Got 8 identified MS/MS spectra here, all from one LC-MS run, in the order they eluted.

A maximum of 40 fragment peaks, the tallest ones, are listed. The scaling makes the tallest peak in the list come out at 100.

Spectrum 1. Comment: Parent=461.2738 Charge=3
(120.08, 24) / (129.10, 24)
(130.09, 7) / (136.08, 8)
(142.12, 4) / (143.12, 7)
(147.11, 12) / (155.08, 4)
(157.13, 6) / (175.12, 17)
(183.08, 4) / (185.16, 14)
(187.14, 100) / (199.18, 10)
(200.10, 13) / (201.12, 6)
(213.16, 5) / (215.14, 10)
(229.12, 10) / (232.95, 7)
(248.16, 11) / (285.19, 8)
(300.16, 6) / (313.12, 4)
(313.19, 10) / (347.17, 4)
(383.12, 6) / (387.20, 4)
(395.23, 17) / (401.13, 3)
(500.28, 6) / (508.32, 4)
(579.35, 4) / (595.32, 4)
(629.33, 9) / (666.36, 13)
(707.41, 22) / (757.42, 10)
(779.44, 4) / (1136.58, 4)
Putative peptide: VIVEAIKELPDR - strong
Bonds covered: 6 of 11
From protein: RNA polymerase sigma-27 factor (fliA, Q73J92)
Order taken from the database: V1-I2, V3-I6, P10-D11
Peak annotations:
(120.08, 24) [?] / (129.10, 24) [?]
(130.09, 7) [?] / (136.08, 8) [?]
(142.12, 4) [?] / (143.12, 7) [?]
(147.11, 12) [?] / (155.08, 4) [?]
(157.13, 6) [?] / (175.12, 17) [y1]
(183.08, 4) [?] / (185.16, 14) [a2]
(187.14, 100) [?] / (199.18, 10) [?]
(200.10, 13) [?] / (201.12, 6) [?]
(213.16, 5) [b2] / (215.14, 10) [?]
(229.12, 10) [?] / (232.95, 7) [?]
(248.16, 11) [?] / (285.19, 8) [?]
(300.16, 6) [?] / (313.12, 4) [?]
(313.19, 10) [?] / (347.17, 4) [?]
(383.12, 6) [?] / (387.20, 4) [y3]
(395.23, 17) [?] / (401.13, 3) [?]
(500.28, 6) [y4] / (508.32, 4) [?]
(579.35, 4) [?] / (595.32, 4) [?]
(629.33, 9) [y5] / (666.36, 13) [?]
(707.41, 22) [?] / (757.42, 10) [y6]
(779.44, 4) [?] / (1136.58, 4) [?]

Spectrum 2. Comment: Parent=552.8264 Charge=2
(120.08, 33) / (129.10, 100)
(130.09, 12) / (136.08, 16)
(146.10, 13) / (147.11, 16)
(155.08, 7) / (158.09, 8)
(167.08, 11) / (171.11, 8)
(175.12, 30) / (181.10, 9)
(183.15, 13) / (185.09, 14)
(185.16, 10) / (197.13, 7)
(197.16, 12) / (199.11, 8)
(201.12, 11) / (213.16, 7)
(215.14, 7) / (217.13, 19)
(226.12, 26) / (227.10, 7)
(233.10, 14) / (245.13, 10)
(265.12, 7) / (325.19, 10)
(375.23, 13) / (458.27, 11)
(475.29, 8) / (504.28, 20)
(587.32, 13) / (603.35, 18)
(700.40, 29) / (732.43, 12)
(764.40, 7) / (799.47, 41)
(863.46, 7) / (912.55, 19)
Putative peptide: KLVLESLM[Oxidation]R - strong
Bonds covered: 3 of 8
From protein: peptidylprolyl isomerase (TDE_1658, Q73M52)
Order taken from the database: K1-L2, L4-M8
Peak annotations:
(120.08, 33) [?] / (129.10, 100) [?]
(130.09, 12) [?] / (136.08, 16) [?]
(146.10, 13) [?] / (147.11, 16) [?]
(155.08, 7) [?] / (158.09, 8) [y1-NH3]
(167.08, 11) [?] / (171.11, 8) [?]
(175.12, 30) [y1] / (181.10, 9) [?]
(183.15, 13) [?] / (185.09, 14) [?]
(185.16, 10) [?] / (197.13, 7) [?]
(197.16, 12) [?] / (199.11, 8) [?]
(201.12, 11) [?] / (213.16, 7) [?]
(215.14, 7) [?] / (217.13, 19) [?]
(226.12, 26) [?] / (227.10, 7) [?]
(233.10, 14) [?] / (245.13, 10) [?]
(265.12, 7) [?] / (325.19, 10) [?]
(375.23, 13) [?] / (458.27, 11) [y4-CH4SO]
(475.29, 8) [?] / (504.28, 20) [?]
(587.32, 13) [y5-CH4SO] / (603.35, 18) [?]
(700.40, 29) [y6-CH4SO] / (732.43, 12) [?]
(764.40, 7) [y6] / (799.47, 41) [y7-CH4SO]
(863.46, 7) [y7] / (912.55, 19) [y8-CH4SO]

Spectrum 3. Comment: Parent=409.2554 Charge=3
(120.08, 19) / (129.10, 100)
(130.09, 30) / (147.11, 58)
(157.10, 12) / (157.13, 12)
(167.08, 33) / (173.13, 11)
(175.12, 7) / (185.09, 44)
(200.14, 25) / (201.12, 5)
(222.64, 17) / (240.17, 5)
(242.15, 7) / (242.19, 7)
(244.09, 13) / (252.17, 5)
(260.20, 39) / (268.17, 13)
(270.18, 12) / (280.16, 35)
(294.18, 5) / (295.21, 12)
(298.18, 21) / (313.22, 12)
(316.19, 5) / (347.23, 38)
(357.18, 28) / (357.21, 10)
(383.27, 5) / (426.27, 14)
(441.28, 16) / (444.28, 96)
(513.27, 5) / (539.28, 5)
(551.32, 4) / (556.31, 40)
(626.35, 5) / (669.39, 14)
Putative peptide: AKIQDLLPSLK - very strong
Bonds covered: 9 of 10
From protein: DUF4198 domain-containing protein (TDE_2058, Q73L08)
Order taken from the database: A1-K2
Peak annotations:
(120.08, 19) [?] / (129.10, 100) [y1-H2O]
(130.09, 30) [y1-NH3] / (147.11, 58) [y1]
(157.10, 12) [int PS-CO] / (157.13, 12) [?]
(167.08, 33) [int PS-H2O] / (173.13, 11) [int SL-CO]
(175.12, 7) [?] / (185.09, 44) [int PS]
(200.14, 25) [b2] / (201.12, 5) [int SL]
(222.64, 17) [y4++] / (240.17, 5) [?]
(242.15, 7) [int IQ] / (242.19, 7) [y2-H2O]
(244.09, 13) [int QD] / (252.17, 5) [?]
(260.20, 39) [y2] / (268.17, 13) [?]
(270.18, 12) [y5-H2O++] / (280.16, 35) [int LPS-H2O]
(294.18, 5) [?] / (295.21, 12) [b3-H2O]
(298.18, 21) [int LPS] / (313.22, 12) [b3]
(316.19, 5) [?] / (347.23, 38) [y3]
(357.18, 28) [int IQD] / (357.21, 10) [?]
(383.27, 5) [?] / (426.27, 14) [y4-H2O]
(441.28, 16) [b4] / (444.28, 96) [y4]
(513.27, 5) [?] / (539.28, 5) [b5-NH3]
(551.32, 4) [?] / (556.31, 40) [b5]
(626.35, 5) [?] / (669.39, 14) [b6]

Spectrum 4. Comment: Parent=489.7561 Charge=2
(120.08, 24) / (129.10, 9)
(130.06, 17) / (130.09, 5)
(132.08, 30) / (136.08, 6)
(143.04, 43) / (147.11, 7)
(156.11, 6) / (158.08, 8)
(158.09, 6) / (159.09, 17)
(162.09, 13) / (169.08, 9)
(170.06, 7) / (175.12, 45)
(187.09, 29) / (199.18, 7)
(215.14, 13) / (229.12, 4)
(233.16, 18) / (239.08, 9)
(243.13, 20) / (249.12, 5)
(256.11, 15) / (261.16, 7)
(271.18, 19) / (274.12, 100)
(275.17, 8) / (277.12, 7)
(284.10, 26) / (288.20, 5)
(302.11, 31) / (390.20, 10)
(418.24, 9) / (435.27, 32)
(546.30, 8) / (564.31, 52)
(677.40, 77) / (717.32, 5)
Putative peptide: DWIEFIR - very strong
Bonds covered: 5 of 6
From protein: Carboxylesterase family protein (TDE_0521, Q73QC2)
Order taken from the database: D1-W2
Peak annotations:
(120.08, 24) [F immonium] / (129.10, 9) [?]
(130.06, 17) [?] / (130.09, 5) [?]
(132.08, 30) [?] / (136.08, 6) [?]
(143.04, 43) [?] / (147.11, 7) [?]
(156.11, 6) [?] / (158.08, 8) [?]
(158.09, 6) [y1-NH3] / (159.09, 17) [W immonium]
(162.09, 13) [?] / (169.08, 9) [?]
(170.06, 7) [?] / (175.12, 45) [y1]
(187.09, 29) [?] / (199.18, 7) [?]
(215.14, 13) [int IE-CO] / (229.12, 4) [?]
(233.16, 18) [int FI-CO] / (239.08, 9) [?]
(243.13, 20) [int IE] / (249.12, 5) [int EF-CO]
(256.11, 15) [?] / (261.16, 7) [int FI]
(271.18, 19) [y2-NH3] / (274.12, 100) [a2]
(275.17, 8) [?] / (277.12, 7) [int EF]
(284.10, 26) [b2-H2O] / (288.20, 5) [y2]
(302.11, 31) [b2] / (390.20, 10) [int IEF]
(418.24, 9) [y3-NH3] / (435.27, 32) [y3]
(546.30, 8) [y4-H2O] / (564.31, 52) [y4]
(677.40, 77) [y5] / (717.32, 5) [?]

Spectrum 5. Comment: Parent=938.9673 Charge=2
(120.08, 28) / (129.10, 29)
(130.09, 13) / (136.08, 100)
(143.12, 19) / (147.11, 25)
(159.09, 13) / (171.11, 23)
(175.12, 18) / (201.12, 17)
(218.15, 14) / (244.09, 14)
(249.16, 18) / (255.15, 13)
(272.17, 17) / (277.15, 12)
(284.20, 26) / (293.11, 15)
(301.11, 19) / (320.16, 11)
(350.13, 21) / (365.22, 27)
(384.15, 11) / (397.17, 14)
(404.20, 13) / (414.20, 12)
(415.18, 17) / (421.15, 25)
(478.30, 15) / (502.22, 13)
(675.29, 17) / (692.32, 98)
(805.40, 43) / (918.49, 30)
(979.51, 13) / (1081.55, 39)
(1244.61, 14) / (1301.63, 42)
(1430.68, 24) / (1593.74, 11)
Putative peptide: GLLYEGYYILPYC[Carbamidomethyl]PR - very strong
Bonds covered: 11 of 14
From protein: Isoleucine--tRNA ligase (ileS, Q73JB2)
Order taken from the database: G1-L2, P11-C13
Peak annotations:
(120.08, 28) [?] / (129.10, 29) [?]
(130.09, 13) [?] / (136.08, 100) [Y immonium]
(143.12, 19) [a2] / (147.11, 25) [?]
(159.09, 13) [?] / (171.11, 23) [b2]
(175.12, 18) [y1] / (201.12, 17) [?]
(218.15, 14) [?] / (244.09, 14) [?]
(249.16, 18) [int LY-CO] / (255.15, 13) [y2-NH3]
(272.17, 17) [y2] / (277.15, 12) [int LY]
(284.20, 26) [b3] / (293.11, 15) [int YE]
(301.11, 19) [?] / (320.16, 11) [?]
(350.13, 21) [int YEG] / (365.22, 27) [?]
(384.15, 11) [int GYY] / (397.17, 14) [?]
(404.20, 13) [?] / (414.20, 12) [?]
(415.18, 17) [y3-NH3] / (421.15, 25) [int PYC[Carbamidomethyl]]
(478.30, 15) [?] / (502.22, 13) [?]
(675.29, 17) [y5-NH3] / (692.32, 98) [y5]
(805.40, 43) [y6] / (918.49, 30) [y7]
(979.51, 13) [?] / (1081.55, 39) [y8]
(1244.61, 14) [y9] / (1301.63, 42) [y10]
(1430.68, 24) [y11] / (1593.74, 11) [y12]

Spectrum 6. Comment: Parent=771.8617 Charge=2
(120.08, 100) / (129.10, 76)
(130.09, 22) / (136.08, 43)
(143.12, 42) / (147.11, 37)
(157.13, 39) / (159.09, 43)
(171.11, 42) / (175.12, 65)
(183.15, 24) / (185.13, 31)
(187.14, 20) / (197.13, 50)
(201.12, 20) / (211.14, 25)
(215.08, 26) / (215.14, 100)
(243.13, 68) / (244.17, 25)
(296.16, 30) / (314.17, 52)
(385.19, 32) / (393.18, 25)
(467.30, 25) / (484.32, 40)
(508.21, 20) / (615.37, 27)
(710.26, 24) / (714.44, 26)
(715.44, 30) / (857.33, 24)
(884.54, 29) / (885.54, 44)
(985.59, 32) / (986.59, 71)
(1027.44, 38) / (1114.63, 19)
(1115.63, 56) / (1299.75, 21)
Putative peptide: GLMTIGLFSDDMDK - very strong
Bonds covered: 7 of 13
From protein: Pyridoxal phosphate homeostasis protein (TDE_2315, Q73KA4)
Order taken from the database: G1-L2, M3-I5, G6-L7, S9-D10, M12-D13
Peak annotations:
(120.08, 100) [F immonium] / (129.10, 76) [y1-H2O]
(130.09, 22) [y1-NH3] / (136.08, 43) [?]
(143.12, 42) [a2] / (147.11, 37) [y1]
(157.13, 39) [?] / (159.09, 43) [?]
(171.11, 42) [b2] / (175.12, 65) [?]
(183.15, 24) [?] / (185.13, 31) [?]
(187.14, 20) [?] / (197.13, 50) [?]
(201.12, 20) [?] / (211.14, 25) [?]
(215.08, 26) [?] / (215.14, 100) [?]
(243.13, 68) [?] / (244.17, 25) [?]
(296.16, 30) [?] / (314.17, 52) [?]
(385.19, 32) [b4-H2O] / (393.18, 25) [y3]
(467.30, 25) [?] / (484.32, 40) [?]
(508.21, 20) [y4] / (615.37, 27) [?]
(710.26, 24) [y6] / (714.44, 26) [?]
(715.44, 30) [?] / (857.33, 24) [y7]
(884.54, 29) [?] / (885.54, 44) [?]
(985.59, 32) [?] / (986.59, 71) [?]
(1027.44, 38) [y9] / (1114.63, 19) [?]
(1115.63, 56) [?] / (1299.75, 21) [?]

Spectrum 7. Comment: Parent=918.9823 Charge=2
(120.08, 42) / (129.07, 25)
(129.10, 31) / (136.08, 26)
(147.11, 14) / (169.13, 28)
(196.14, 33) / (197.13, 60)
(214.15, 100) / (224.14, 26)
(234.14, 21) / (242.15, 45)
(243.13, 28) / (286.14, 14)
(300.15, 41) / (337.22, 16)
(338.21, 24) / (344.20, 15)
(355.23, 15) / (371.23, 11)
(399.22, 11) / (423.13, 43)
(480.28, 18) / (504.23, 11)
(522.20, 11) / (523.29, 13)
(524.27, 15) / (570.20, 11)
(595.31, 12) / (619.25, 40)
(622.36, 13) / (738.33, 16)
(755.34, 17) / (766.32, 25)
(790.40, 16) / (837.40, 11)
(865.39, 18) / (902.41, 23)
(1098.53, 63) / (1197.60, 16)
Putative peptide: QILEGVVPVFC[Carbamidomethyl]DFVSK - very strong
Bonds covered: 10 of 15
From protein: Uncharacterized protein (TDE_2594, Q73JI1)
Order taken from the database: Q1-I2, E4-V6, P8-V9, F13-V14
Peak annotations:
(120.08, 42) [F immonium] / (129.07, 25) [?]
(129.10, 31) [y1-H2O] / (136.08, 26) [?]
(147.11, 14) [y1] / (169.13, 28) [int VP-CO]
(196.14, 33) [?] / (197.13, 60) [int VP]
(214.15, 100) [a2] / (224.14, 26) [b2-H2O]
(234.14, 21) [y2] / (242.15, 45) [b2]
(243.13, 28) [int LE] / (286.14, 14) [int EGV]
(300.15, 41) [int LEG] / (337.22, 16) [b3-H2O]
(338.21, 24) [b3-NH3] / (344.20, 15) [int PVF]
(355.23, 15) [b3] / (371.23, 11) [?]
(399.22, 11) [int LEGV] / (423.13, 43) [int FC[Carbamidomethyl]D]
(480.28, 18) [y4] / (504.23, 11) [int PVFC[Carbamidomethyl]]
(522.20, 11) [int VFC[Carbamidomethyl]D] / (523.29, 13) [b5-H2O]
(524.27, 15) [b5-NH3] / (570.20, 11) [int FC[Carbamidomethyl]DF]
(595.31, 12) [y5] / (619.25, 40) [int PVFC[Carbamidomethyl]D]
(622.36, 13) [b6-H2O] / (738.33, 16) [?]
(755.34, 17) [y6] / (766.32, 25) [int PVFC[Carbamidomethyl]DF]
(790.40, 16) [?] / (837.40, 11) [?]
(865.39, 18) [?] / (902.41, 23) [y7]
(1098.53, 63) [y9] / (1197.60, 16) [y10]

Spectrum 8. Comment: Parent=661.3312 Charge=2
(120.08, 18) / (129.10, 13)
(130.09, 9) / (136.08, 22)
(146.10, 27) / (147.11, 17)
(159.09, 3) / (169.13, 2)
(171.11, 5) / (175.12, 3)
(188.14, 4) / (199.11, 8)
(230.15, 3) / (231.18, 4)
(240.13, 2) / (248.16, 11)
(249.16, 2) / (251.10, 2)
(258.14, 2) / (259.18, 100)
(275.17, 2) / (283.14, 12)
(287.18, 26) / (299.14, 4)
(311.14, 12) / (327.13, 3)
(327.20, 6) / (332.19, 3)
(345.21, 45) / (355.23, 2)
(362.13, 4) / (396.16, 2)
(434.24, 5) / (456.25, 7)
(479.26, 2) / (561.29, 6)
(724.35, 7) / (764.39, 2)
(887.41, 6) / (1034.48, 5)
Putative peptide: ASVNWGIDFGAGK - very strong
Bonds covered: 6 of 12
From protein: Major outer sheath protein (TDE_0405, F7IWF6)
Order taken from the database: A1-V3, N4-W5, G6-D8, A11-G12
Peak annotations:
(120.08, 18) [F immonium] / (129.10, 13) [y1-H2O]
(130.09, 9) [y1-NH3] / (136.08, 22) [?]
(146.10, 27) [?] / (147.11, 17) [y1]
(159.09, 3) [W immonium] / (169.13, 2) [?]
(171.11, 5) [?] / (175.12, 3) [?]
(188.14, 4) [?] / (199.11, 8) [?]
(230.15, 3) [a3] / (231.18, 4) [?]
(240.13, 2) [b3-H2O] / (248.16, 11) [?]
(249.16, 2) [?] / (251.10, 2) [?]
(258.14, 2) [b3] / (259.18, 100) [?]
(275.17, 2) [y3] / (283.14, 12) [?]
(287.18, 26) [?] / (299.14, 4) [?]
(311.14, 12) [?] / (327.13, 3) [?]
(327.20, 6) [?] / (332.19, 3) [y4]
(345.21, 45) [?] / (355.23, 2) [?]
(362.13, 4) [?] / (396.16, 2) [?]
(434.24, 5) [?] / (456.25, 7) [?]
(479.26, 2) [y5] / (561.29, 6) [?]
(724.35, 7) [?] / (764.39, 2) [y8]
(887.41, 6) [?] / (1034.48, 5) [?]

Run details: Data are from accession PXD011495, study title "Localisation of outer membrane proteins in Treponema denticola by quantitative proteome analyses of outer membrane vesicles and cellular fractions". The sample originates from Treponema denticola ATCC 35405. SDS-PAGE for 6 min, in-gel trypsin digestion, Orbitrap (Q Exactive) LC-MS/MS, label-free quantification with MaxQuant. Conditions of this sample: strain: ATCC 35405. The protein sample was treated with trypsin for digestion. Instrument = Q Exactive.